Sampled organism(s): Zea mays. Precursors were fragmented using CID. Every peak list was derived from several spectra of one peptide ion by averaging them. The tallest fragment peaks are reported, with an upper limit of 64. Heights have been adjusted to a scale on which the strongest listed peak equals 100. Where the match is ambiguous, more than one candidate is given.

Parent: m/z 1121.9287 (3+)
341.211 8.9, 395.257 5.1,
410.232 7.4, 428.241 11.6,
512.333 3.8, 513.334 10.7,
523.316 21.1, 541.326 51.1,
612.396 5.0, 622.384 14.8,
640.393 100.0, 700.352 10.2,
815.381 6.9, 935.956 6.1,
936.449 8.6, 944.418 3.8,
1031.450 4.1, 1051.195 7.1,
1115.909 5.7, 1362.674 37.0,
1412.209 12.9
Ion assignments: 700.352 -> y6, 815.381 -> y7 +D, 944.418 -> y8 +E, 1031.450 -> y9 +S, 935.956 -> y16²⁺, 1362.674 -> y24²⁺, 1412.209 -> y25²⁺ +V, 1051.195 -> y28³⁺ +QSL, 341.211 -> b3 +VLQ, 428.241 -> b4 +S, 541.326 -> b5 +L, 640.393 -> b6 +V, 410.232 -> b4-H2O, 523.316 -> b5-H2O, 622.384 -> b6-H2O, 513.334 -> a5, 612.396 -> a6, 1115.909 -> precursor-H2O³⁺, 936.449 -> y16²⁺+i
Leading candidate: VLQSLVPILDQSTVKPC(+57.02)LVELSEDPDVDVR (0.90)